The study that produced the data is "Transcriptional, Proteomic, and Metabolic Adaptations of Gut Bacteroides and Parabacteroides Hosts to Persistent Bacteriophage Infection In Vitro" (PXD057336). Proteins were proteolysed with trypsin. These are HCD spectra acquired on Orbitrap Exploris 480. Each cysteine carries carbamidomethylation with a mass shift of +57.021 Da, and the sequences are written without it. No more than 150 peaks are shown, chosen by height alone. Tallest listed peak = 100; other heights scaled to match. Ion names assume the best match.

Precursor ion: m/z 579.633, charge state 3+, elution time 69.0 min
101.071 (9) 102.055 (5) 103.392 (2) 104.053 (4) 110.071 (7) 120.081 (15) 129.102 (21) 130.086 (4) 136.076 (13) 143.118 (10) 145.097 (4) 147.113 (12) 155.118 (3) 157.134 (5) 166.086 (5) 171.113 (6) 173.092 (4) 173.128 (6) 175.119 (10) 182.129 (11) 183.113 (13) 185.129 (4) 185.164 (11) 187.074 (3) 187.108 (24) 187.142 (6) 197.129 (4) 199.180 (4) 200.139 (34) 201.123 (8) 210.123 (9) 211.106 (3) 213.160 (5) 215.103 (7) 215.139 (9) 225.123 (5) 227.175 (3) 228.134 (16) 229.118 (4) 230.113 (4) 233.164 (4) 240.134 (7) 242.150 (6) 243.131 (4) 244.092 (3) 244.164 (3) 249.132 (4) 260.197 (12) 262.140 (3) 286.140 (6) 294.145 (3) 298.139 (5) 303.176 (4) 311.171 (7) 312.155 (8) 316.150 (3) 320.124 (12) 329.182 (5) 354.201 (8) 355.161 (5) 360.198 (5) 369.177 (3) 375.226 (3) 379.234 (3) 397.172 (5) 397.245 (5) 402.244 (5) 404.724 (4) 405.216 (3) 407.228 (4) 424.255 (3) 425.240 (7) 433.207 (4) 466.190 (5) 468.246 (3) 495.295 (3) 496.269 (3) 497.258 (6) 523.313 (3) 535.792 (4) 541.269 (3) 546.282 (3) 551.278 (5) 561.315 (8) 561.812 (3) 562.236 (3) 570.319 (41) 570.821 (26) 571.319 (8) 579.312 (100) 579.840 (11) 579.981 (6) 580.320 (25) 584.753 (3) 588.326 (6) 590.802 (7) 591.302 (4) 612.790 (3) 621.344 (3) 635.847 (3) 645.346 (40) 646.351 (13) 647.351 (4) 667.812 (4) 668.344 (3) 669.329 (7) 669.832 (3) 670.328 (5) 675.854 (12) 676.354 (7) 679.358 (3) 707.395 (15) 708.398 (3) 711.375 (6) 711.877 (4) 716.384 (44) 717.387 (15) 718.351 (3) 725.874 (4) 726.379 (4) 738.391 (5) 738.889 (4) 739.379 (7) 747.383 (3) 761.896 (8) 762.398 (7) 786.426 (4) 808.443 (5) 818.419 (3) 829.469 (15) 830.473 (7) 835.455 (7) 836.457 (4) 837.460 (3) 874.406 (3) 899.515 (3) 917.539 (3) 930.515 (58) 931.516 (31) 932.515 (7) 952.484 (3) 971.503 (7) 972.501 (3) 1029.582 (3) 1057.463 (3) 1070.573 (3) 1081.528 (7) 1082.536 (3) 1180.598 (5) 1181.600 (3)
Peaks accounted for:
102.055: imm E
136.076: imm Y
175.119: y1
187.108: a2
215.103: b2
298.139: b3-18
316.150: b3
369.177: b4-18
541.269: y9^2+
590.802: y10^2+
591.302: y10^2+ isotope
675.854: y12^2+
676.354: y12^2+ isotope
711.375: y13^2+
711.877: y13^2+ isotope
738.391: y6
761.896: y14^2+
762.398: y14^2+ isotope
952.484: y8
1081.528: y9
1082.536: y9 isotope
1180.598: y10
1181.600: y10 isotope
Potential peptides:
  DVTAGIVEDVNKTYGR - 90%
Theoretical neutral mass: 1735.8741 Da
Bond coverage: 8 of 15
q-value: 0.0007
Neutral mass: 1735.877 Da
Order not fixed by the main ion series: D1-V2, G5-I6, D9-V10, N11-G15